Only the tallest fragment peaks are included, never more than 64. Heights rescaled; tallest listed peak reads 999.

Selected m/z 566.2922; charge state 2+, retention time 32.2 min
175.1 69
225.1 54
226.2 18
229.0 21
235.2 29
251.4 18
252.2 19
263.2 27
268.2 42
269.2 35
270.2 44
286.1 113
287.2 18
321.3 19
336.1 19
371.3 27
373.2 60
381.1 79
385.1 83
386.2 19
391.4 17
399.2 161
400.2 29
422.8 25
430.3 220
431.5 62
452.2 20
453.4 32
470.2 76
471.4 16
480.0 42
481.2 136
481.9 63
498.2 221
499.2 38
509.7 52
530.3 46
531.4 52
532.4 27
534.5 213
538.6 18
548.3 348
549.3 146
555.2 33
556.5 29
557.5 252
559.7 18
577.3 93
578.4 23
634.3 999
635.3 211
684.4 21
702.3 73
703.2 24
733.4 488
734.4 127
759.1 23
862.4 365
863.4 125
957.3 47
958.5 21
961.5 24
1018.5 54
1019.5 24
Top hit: IGVEVGM[+15.9949]GPTR
Conf.: good, 90%
Chemical formula: C47H82N14O16S
Mass error: -4.9 ppm
Intensity explained: 70%
Cleavages seen: 9 of 10
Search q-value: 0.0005
From protein: Pyruvate:ferredoxin oxidoreductase (SAMN02745229_01393, A0A1M5XY24)
What each peak is: 175.1: y1, 252.2: b3-18, 270.2: b3, 373.2: y3, 381.1: b4-18, 399.2: b4, 400.2: b4+i, 430.3: y4, 431.5: y4+i, 481.2: y9^2, 498.2: b5, 499.2: b5+i, 555.2: b6, 557.5: precursor-18^2, 577.3: y5, 578.4: y5+i, 634.3: y6, 635.3: y6+i, 684.4: b7-18, 702.3: b7, 703.2: b7+i, 733.4: y7, 734.4: y7+i, 862.4: y8, 863.4: y8+i, 957.3: b10, 958.5: b10+i, 961.5: y9, 1018.5: y10, 1019.5: y10+i

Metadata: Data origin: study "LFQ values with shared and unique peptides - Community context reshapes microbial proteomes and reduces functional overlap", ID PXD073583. The sample: medium: YCFA medium. The protein sample was treated with trypsin for digestion. The data were collected using CID fragmentation. Expect fragment mass errors of up to 0.5 m/z.